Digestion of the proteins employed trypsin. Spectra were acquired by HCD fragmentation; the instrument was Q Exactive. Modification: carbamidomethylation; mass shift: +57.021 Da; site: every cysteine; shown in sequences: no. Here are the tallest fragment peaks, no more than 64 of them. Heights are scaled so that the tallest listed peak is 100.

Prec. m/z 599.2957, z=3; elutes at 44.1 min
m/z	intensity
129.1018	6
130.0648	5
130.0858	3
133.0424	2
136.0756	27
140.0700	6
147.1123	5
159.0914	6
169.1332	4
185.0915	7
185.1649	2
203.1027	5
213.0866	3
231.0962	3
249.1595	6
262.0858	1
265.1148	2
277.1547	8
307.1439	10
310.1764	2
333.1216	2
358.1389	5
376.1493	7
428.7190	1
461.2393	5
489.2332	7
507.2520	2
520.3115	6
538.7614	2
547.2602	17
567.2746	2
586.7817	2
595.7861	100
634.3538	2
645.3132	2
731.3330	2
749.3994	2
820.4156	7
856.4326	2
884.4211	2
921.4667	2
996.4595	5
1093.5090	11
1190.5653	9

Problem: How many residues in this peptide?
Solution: 14 residues in total.

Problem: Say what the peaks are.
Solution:
y1 147.1123
y2 307.1439
y5 749.3994
y7 996.4595
y8 1093.5090
y8 2+ 547.2602
y9 1190.5653
y9 2+ 595.7861
b2 231.0962
b10 2+ 645.3132
y1-H2O 129.1018
y1-NH3 130.0858
y9-H2O 2+ 586.7817
b2-H2O 213.0866
b3-H2O 376.1493
b4-H2O 489.2332
a2 203.1027
int(PS) 185.0915
int(YL-CO) 249.1595
int(YL) 277.1547
imm(C(cam)) 133.0424
imm(Y) 136.0756

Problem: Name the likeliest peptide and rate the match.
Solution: ETYLVPPSCK[GG]SICK
Confidence in the match: 0.99

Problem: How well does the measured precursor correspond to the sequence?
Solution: The calculated m/z is 599.2954, so the error is +0.5 ppm.